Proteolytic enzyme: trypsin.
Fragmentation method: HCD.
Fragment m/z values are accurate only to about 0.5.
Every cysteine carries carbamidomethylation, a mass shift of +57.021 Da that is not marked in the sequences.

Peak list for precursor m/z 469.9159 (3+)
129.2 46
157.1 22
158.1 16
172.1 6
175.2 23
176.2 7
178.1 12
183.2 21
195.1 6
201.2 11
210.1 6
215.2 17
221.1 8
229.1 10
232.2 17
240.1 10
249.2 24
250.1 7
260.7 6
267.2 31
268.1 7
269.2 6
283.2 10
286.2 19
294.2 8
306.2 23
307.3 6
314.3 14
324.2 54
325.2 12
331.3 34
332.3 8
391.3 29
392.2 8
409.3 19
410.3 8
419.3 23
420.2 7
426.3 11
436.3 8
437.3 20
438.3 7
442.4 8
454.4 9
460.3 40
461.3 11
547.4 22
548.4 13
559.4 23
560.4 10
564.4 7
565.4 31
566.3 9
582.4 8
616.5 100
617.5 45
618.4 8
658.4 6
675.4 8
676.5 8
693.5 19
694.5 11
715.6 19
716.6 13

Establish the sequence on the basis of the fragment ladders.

Precursor record: m/z 469.9159 | charge 3+ | neutral mass 1406.726 Da.

With water plus a proton (19.018) as the starting point, the y ladder from the C-terminus reads:
y1 175.2: +156.2 = R
y2 232.2: +57.0 = G
y3 331.3: +99.1 = V
y4 460.3: +129.0 = E
y5 559.4: +99.1 = V
y6 616.5: +57.1 = G
y7 715.6: +99.1 = V
From the final y ion to the whole peptide (MH+): 692.1 = a gap that this step does not resolve

b series, read from the N-terminus, starting from a proton (1.007):
b2 267.2: +266.2 = a gap that may be E + H (this step gives no order)
b3 324.2: +57.0 = G
b4 437.3: +113.1 = L/I
b5 565.4: +128.1 = K/Q
b6 693.5: +128.1 = K/Q

Sequence with mass gaps: [266.2]GL(K/Q)(K/Q)VGVEVGR. L stands for leucine or isoleucine, which have the same mass.

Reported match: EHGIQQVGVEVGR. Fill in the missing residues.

266.2: EH, 266.102 by calculation
Calculated mass 1406.727 Da; observed 1406.726 Da.

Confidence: confident
Peak annotations:
m/z 616.5: y6
m/z 324.2: b3
m/z 460.3: y4
m/z 331.3: y3
m/z 267.2: b2
m/z 565.4: b5
m/z 249.2: b2-H2O
m/z 175.2: y1
m/z 559.4: y5
m/z 306.2: b3-H2O
m/z 419.3: b4-H2O
m/z 547.4: b5-H2O
m/z 157.1: y1-H2O
m/z 437.3: b4
m/z 715.6: y7
m/z 409.3: a4
m/z 693.5: b6
m/z 215.2: y2-NH3
m/z 232.2: y2
m/z 314.3: y3-NH3
m/z 461.3: y4 iso1
m/z 694.5: b6 iso1
m/z 560.4: y5 iso1
m/z 566.3: b5 iso1
m/z 442.4: y4-H2O
m/z 675.4: b6-H2O
m/z 438.3: b4 iso1
m/z 420.2: b4-H2O iso1